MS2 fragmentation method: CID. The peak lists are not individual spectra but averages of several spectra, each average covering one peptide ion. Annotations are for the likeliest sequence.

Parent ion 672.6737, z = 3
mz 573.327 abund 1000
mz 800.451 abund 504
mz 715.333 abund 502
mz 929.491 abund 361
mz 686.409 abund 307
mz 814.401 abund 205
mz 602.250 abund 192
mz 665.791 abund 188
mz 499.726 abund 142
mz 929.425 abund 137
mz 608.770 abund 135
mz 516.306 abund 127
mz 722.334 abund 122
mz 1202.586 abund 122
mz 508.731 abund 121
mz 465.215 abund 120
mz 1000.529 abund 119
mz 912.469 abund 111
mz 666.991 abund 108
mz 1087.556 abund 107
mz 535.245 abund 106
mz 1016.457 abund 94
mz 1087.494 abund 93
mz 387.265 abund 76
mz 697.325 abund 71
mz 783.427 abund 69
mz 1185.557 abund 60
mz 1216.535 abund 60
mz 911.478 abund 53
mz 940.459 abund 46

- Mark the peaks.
  - 387.265: y3 +VLR
- 516.306: y4 +E
- 573.327: y5 +G
- 686.409: y6 +L
- 800.451: y7 +N
- 929.491: y8 +E
- 1000.529: y9 +A
- 1087.556: y10 +S
- 1202.586: y11 +D
- 602.250: b5
- 715.333: b6 +I
- 814.401: b7 +V
- 929.425: b8 +D
- 465.215: b8(2+)
- 1016.457: b9 +S
- 508.731: b9(2+)
- 1087.494: b10 +A
- 1216.535: b11 +E
- 608.770: b11(2+)
- 665.791: b12(2+) +N
- 722.334: b13(2+) +L
- 783.427: y7-NH3
- 911.478: y8-H2O
- 912.469: y8-NH3
- 1185.557: y11-NH3
- 697.325: b6-H2O
- 499.726: b9-H2O(2+)
- 535.245: b10-H2O(2+)
- 666.991: parent-NH3(3+)

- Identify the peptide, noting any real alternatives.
  1. C(cam)KPDTIVDSAENLGEVLR [99%]

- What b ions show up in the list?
  b5, b6, b7, b8, b9, b10, b11, b12 and b13.

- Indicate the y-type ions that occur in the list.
  y3, y4, y5, y6, y7, y8, y9, y10 and y11.

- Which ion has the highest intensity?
  The peak at m/z 573.327 comes from y5, that is, the last 5 residues (GEVLR), charge 1+.